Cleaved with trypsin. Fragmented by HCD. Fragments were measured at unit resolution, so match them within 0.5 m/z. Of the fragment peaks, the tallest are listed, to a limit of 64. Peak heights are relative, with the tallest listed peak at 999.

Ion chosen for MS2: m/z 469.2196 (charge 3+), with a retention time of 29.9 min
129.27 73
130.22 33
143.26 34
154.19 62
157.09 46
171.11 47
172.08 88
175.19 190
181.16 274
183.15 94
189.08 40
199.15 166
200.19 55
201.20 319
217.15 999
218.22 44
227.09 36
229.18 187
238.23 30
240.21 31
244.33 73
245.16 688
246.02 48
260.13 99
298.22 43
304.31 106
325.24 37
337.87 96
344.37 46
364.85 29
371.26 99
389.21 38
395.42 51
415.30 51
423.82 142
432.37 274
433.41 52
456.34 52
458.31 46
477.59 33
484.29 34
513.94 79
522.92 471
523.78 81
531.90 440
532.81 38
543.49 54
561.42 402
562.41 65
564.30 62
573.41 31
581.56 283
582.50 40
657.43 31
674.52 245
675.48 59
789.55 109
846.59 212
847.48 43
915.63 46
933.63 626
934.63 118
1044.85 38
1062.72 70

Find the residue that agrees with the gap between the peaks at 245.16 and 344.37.
Observed 99.21, residue mass 99.07, matched to valine (V).

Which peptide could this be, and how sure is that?
DEVESGDIEKER [confident]

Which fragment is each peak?
  175.19 y1
  217.15 a2
  227.09 b2-H2O
  245.16 b2
  304.31 y2
  337.87 y5++
  344.37 b3
  395.42 y6++
  432.37 y3
  433.41 y3 iso1
  522.92 y9-H2O++
  531.90 y9++
  561.42 y4
  562.41 y4 iso1
  581.56 y10++
  657.43 y5-NH3
  674.52 y5
  675.48 y5 iso1
  789.55 y6
  846.59 y7
  847.48 y7 iso1
  933.63 y8
  934.63 y8 iso1
  1062.72 y9